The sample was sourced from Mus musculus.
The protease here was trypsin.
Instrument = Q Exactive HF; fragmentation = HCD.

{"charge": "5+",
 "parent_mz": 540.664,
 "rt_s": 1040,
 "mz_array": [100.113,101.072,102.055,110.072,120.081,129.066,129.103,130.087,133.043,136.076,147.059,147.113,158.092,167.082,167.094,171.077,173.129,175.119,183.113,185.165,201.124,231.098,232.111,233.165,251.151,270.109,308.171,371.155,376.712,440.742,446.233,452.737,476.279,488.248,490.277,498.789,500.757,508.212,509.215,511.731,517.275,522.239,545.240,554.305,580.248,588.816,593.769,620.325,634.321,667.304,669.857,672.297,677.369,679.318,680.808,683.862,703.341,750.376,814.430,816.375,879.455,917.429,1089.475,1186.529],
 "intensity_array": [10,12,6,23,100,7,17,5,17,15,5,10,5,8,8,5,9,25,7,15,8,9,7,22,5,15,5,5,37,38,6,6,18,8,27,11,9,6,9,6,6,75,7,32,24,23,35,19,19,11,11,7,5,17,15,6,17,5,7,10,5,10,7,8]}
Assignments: y1 +R at 175.119 | y4 +C(+57.02)SS at 509.215 | y5 +A at 580.248 | y6 +V at 679.318 | y7 +H at 816.375 | y8 +T at 917.429 | y9 +D(+57.02) at 1089.475 | y9^2 at 545.240 | y10 +P at 1186.529 | y10^2 at 593.769 | y11^2 +F at 667.304 | b7^2 at 376.712 | b8^2 +Q at 440.742 | b9^2 +V at 490.277 | b10^2 +Q at 554.305 | b11^2 +C(+57.02) at 634.321 | b12^2 +V at 683.862 | y1-17 at 158.092 | internal PD(+57.02) at 270.109 | internal HVA at 308.171 | internal PD(+57.02)T at 371.155 | immonium Q at 101.072 | immonium H at 110.072 | immonium F at 120.081 | immonium C(cam) at 133.043
Top hit: RGGRPLDQVQC(+57.02)VFPD(+57.02)THVAC(+57.02)SSR
Assignment confidence: highly likely
Competing matches: none in contention
Mods: carbamidomethylation on C11, carbamidomethylation on D15 and carbamidomethylation on C20
Theoretical neutral mass: 2698.2816 Da
Intensity explained: 53%
Bonds covered: 14 of 22
Protein match: NACHT, LRR and PYD domains-containing protein 3 (Nlrp3, Q8R4B8)
Position in protein: 694-716
Neutral mass: 2698.284 Da
Order not fixed by the main ion series: R1-D7, C20-S22